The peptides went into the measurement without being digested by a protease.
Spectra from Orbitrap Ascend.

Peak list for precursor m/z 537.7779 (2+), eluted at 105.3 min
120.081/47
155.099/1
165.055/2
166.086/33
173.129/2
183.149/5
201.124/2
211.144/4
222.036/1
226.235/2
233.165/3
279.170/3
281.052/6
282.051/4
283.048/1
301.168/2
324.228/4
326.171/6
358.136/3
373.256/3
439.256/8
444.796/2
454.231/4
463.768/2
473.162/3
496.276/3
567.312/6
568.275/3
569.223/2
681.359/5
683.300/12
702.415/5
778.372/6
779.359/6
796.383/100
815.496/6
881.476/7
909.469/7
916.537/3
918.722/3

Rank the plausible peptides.
LPIDGANDLF
P(correct): 98%
Could also be: n/a

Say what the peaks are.
b_8 (796.383), F immonium (120.081), y_1 (166.086), b_4 (439.256), a_9 (881.476), b_9 (909.469), b_6 (567.312), b_8-NH3 (779.359), internal PID (326.171), b_8-H2O (778.372), a_2 (183.149), b_7 (681.359), internal PIDGA (454.231), b_3 (324.228), b_2 (211.144), b_5 (496.276), y_2 (279.170), internal PIDGAN (568.275), internal DGAN (358.136)

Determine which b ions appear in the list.
b2, b3, b4, b5, b6, b7, b8 and b9.

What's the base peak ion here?
mz=796.383; ion=b_8; description=the first 8 residues (LPIDGAND), charge 1+

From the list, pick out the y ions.
y1 and y2.

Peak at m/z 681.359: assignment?
At m/z 681.359: b_7, corresponding to the first 7 residues (LPIDGAN), charge 1+.